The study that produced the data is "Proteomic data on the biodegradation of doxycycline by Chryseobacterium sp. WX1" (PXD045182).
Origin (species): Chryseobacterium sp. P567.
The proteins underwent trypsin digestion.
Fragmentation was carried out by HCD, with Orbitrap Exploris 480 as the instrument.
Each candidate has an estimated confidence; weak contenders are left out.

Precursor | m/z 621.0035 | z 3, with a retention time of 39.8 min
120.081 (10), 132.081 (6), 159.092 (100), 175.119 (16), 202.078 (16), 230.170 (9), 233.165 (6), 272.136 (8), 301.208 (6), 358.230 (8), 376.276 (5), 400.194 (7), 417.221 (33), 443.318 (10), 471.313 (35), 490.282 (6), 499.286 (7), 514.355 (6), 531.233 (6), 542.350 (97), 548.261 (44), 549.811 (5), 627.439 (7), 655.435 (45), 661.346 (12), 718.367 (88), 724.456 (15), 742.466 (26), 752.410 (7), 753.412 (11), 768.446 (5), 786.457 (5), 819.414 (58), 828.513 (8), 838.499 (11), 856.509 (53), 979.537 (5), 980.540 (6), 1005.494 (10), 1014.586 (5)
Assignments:
imm(W) 159.092
y1 175.119
cleaved tag 230.170
y2-NH3 272.136
b1 301.208
b2 358.230
y4-NH3 400.194
y4 417.221
a3 443.318
b3 471.313
a4 514.355
y5-NH3 531.233
b4 542.350
y5 548.261
a5 627.439
b5 655.435
y6 661.346
y7 718.367
b6-H2O 724.456
b6 742.466
y8 819.414
a7 828.513
b7-H2O 838.499
b7 856.509
y9 1005.494
First choice: (+229.16)-AGIAISNWTGIMGANR
Estimated probability: 0.99
Chemical formula: C78[13C]4H134N23[15N]O23S
Calculated mass: 1859.9879 Da
Bonds covered: 13 of 15
Measured neutral mass: 1859.989 Da
Residues whose order the peaks leave open: G13-N15